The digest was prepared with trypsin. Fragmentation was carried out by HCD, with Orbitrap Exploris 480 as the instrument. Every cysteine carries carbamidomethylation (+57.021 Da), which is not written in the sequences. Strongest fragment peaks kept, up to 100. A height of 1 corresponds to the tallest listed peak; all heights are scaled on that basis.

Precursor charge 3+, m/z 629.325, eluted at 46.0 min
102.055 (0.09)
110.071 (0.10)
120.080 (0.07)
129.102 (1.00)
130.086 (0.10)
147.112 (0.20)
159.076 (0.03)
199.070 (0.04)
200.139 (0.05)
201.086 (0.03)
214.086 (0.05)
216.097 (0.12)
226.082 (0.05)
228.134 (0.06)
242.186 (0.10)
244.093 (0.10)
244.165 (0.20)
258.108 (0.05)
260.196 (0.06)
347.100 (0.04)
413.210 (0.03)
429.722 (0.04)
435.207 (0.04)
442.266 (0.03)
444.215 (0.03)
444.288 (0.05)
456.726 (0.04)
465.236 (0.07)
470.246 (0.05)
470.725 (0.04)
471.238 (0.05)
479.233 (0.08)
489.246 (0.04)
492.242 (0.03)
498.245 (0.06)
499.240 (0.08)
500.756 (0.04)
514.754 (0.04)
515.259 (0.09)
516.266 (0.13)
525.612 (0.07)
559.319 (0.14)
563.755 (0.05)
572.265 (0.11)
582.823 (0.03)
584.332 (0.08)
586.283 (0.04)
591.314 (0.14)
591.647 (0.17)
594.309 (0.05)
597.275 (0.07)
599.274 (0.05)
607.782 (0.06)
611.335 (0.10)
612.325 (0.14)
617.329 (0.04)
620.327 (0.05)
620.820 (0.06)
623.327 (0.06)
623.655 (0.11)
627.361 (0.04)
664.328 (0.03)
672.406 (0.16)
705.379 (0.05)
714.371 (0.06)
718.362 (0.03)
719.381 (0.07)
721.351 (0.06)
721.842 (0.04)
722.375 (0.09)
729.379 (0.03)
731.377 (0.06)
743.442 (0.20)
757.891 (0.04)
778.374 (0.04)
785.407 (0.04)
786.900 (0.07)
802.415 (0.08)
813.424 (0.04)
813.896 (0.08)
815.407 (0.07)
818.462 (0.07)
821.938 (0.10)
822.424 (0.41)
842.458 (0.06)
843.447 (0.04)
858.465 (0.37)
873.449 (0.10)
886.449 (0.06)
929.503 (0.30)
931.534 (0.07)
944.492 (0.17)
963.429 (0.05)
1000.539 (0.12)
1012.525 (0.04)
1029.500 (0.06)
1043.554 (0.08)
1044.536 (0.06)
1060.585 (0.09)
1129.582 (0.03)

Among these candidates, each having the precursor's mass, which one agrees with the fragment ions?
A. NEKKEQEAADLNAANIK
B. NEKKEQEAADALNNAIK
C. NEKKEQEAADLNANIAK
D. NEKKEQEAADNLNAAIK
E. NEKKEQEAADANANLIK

Answer: B

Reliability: almost certain
Peaks accounted for:
147.112  y(1)
260.196  y(2)
559.319  y(5)
672.406  y(6)
743.442  y(7)
858.465  y(8)
929.503  y(9)
1000.539  y(10)
1129.582  y(11)
757.891  y(14)^2
821.938  y(15)^2
886.449  y(16)^2
591.314  y(16)^3
244.093  b(2)
479.233  b(8)^2
514.754  b(9)^2
572.265  b(10)^2
607.782  b(11)^2
664.328  b(12)^2
721.351  b(13)^2
778.374  b(14)^2
813.896  b(15)^2
129.102  y(1)-H2O
130.086  y(1)-NH3
620.327  y(12)-H2O^2
620.820  y(12)-NH3^2
813.424  y(15)-NH3^2
226.082  b(2)-H2O
435.207  b(7)-NH3^2
470.725  b(8)-NH3^2
563.755  b(10)-NH3^2
599.274  b(11)-NH3^2
216.097  a(2)
623.327  parent-H2O^3
623.655  parent-NH3^3
258.108  AAD internal
413.210  ALNN internal
102.055  immonium E
591.647  y(16)^3 isotope
Likely also present: LKAESEALVAAANKEQGR/3 at m/z 629.01, with b(2) 242.186, b(4) 442.266, b(7) 729.379, y(6) 731.377, y(7) 802.415, b(8) 842.458, y(8) 873.449, y(9) 944.492, y(10) 1043.554